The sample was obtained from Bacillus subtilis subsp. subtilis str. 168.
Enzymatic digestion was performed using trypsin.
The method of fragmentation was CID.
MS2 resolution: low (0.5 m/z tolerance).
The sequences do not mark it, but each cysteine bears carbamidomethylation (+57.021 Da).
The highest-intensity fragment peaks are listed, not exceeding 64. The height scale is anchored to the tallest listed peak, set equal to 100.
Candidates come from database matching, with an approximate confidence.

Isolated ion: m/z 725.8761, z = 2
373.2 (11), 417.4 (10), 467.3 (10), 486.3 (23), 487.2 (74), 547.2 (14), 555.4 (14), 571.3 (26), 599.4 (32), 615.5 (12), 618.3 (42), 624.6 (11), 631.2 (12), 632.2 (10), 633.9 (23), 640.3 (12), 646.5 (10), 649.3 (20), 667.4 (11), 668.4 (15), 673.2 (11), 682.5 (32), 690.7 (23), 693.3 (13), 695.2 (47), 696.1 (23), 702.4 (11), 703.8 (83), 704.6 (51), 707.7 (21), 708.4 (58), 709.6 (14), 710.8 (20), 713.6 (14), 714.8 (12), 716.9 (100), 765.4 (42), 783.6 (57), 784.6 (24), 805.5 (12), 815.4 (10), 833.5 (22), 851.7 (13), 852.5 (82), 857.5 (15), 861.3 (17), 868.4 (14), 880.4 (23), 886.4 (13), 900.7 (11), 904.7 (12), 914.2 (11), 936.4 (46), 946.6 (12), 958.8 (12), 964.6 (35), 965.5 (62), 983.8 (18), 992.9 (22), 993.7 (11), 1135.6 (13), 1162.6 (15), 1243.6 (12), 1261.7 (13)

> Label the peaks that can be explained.
487.2 = y4 | 618.3 = y5 +M | 765.4 = y6 +F | 852.5 = y7 +S | 965.5 = y8 +L | 1135.6 = y10 +GL | 633.9 = y11++ +M | 373.2 = b4 | 486.3 = b5 +L | 599.4 = b6 +L | 833.5 = b8 +SF | 964.6 = b9 +M | 668.4 = b7-H2O | 815.4 = b8-H2O | 946.6 = b9-H2O | 805.5 = a8 | 716.9 = precursor-H2O++

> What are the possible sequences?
{"IAMGLLSFMPNEK": "99%"}